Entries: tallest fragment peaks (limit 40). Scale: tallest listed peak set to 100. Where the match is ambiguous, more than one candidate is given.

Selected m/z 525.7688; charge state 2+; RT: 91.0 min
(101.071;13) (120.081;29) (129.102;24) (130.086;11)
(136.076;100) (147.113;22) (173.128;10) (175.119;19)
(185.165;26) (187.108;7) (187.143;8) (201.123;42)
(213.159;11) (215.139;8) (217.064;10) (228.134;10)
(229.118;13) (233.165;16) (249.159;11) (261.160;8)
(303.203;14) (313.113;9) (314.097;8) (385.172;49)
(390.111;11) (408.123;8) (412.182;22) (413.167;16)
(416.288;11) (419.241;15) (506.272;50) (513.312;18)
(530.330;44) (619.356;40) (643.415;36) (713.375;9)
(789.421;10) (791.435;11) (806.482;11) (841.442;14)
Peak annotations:
ion	m/z
y1	147.11
y3	303.20
y4	416.29
y5	530.33
y6	643.42
y7	806.48
b3	408.12
y1-H2O	129.10
y1-NH3	130.09
b3-H2O	390.11
a2	217.06
Imm-Y	136.08
What it could be: {"C[Pyro-carbamidomethyl]TYLNLGVK": "fair, 75%", "anything else": "speculative, 25%"}
Neutral mass: 1049.523 Da

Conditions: Digestion protease: trypsin. Spectra were acquired by HCD fragmentation; the instrument was Orbitrap Exploris 480.